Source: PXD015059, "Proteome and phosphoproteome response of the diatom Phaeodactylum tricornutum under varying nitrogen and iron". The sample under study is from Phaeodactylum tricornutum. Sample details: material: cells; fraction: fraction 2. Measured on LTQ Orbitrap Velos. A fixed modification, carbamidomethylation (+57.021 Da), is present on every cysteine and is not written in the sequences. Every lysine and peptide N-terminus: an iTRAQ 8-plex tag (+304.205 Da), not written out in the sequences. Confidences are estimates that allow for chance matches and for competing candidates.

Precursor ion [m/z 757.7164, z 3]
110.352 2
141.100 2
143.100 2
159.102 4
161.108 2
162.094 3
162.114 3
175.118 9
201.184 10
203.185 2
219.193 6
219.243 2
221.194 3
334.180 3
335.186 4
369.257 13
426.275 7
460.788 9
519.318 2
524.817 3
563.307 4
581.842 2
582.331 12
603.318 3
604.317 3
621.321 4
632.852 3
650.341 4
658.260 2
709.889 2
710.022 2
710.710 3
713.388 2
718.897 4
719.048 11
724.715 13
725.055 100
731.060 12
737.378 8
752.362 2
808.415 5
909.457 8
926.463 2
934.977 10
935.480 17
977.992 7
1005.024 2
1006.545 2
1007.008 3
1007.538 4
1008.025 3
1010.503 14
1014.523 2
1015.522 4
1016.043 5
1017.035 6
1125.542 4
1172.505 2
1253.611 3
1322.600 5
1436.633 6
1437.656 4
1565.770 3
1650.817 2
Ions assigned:
175.118  y1 +R
563.307  y5
650.341  y6 +S
737.378  y7 +S
808.415  y8 +A
909.457  y9 +T
1010.503  y10 +T
1125.542  y11 +D
1253.611  y12 +Q
369.257  b1++ +K
426.275  b2++ +N
1322.600  y13-H3PO4
1436.633  y14-H3PO4
460.788  b3-H3PO4++
524.817  b4-H3PO4++
582.331  b5-H3PO4++
632.852  b6-H3PO4++
718.897  b8-H3PO4++
725.055  precursor-H3PO4+++
1437.656  y14-H3PO4 isotope
ID: KNS[Phospho]QDTTASSTTSVR
Certainty: 99%
Not ruled out: -
PTMs: phosphorylation on S3 | Calculated monoisotopic mass: 2270.1365 Da | Precursor error: -4.0 ppm | Explained intensity: 54% | Bond coverage: 11 of 14 | Measured neutral mass: 2270.127 Da | Residues the ladder does not order: T11-V14